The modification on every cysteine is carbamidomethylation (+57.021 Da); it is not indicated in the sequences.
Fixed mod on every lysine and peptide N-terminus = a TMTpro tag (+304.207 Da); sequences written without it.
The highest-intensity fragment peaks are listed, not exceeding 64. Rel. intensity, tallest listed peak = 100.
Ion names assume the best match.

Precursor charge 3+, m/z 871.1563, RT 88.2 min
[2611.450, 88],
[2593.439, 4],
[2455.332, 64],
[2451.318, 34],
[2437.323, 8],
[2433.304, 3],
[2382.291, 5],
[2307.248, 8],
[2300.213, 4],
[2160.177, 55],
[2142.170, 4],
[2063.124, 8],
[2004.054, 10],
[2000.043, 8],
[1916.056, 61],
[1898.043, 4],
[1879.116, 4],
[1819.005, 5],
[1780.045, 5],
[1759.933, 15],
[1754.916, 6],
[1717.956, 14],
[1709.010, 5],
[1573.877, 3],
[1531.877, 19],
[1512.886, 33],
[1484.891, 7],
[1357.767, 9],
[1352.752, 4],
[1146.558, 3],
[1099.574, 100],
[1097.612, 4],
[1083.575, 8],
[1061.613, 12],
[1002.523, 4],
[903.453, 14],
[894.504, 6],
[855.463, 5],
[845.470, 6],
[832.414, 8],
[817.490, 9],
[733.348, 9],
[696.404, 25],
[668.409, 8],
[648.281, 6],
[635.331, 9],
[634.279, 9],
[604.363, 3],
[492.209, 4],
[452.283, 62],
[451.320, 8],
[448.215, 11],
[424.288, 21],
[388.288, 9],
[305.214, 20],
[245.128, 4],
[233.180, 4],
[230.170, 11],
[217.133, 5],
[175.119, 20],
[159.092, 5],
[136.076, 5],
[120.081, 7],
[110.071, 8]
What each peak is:
ion	m/z
y1 +R	175.12
y4 +GTD	448.22
y6 +GE	634.28
y7 +V	733.35
y8 +V	832.41
y9 +A	903.45
y10 +V	1002.52
y11 +P	1099.57
y12 +K	1531.88
y13 +W	1717.96
y14 +T	1819.01
y15 +P	1916.06
y16 +F	2063.12
y17 +P	2160.18
b1 +F	452.28
b3 +PF	696.40
b5 +PT	894.50
b7 +WK	1512.89
b9 +PV	1709.01
b10 +A	1780.05
b11 +V	1879.12
b17	2437.32
y15-18	1898.04
y17-18	2142.17
a1	424.29
a3	668.41
a7	1484.89
precursor	2611.45
int(PF-28)	217.13
int(PF)	245.13
int(PTWK)	817.49
int(PFPTWK)	1061.61
F immonium	120.08
W immonium	159.09
cleaved tag	305.21
Matches:
1) FPFPTWKPVAVVGEGTDR 0.99
PTMs: only the fixed ones
Chemical formula: C111[13C]14H189N25[15N]4O31
Intensity explained: 72%
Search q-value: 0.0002
Source protein: Adenine nucleotide translocase lysine methyltransferase (Antkmt, A6HD52)
Position in protein: 185-202
Measured neutral mass: 2610.447 Da
Residues whose order the peaks leave open: G13-E14, G15-D17

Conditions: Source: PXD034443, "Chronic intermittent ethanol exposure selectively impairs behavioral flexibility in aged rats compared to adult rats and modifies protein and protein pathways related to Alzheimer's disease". Sample: Rattus norvegicus. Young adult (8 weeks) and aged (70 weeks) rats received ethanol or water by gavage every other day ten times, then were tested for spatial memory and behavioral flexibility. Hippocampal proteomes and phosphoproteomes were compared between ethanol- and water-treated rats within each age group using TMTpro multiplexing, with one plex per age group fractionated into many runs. Recorded for this sample: material: hippocampus; time: young adult (8 weeks old at start); tmt mix: ethanol gavage and water gavage rats; fraction: 24. Protein digestion was performed with trypsin. Instrument used: Q Exactive HF.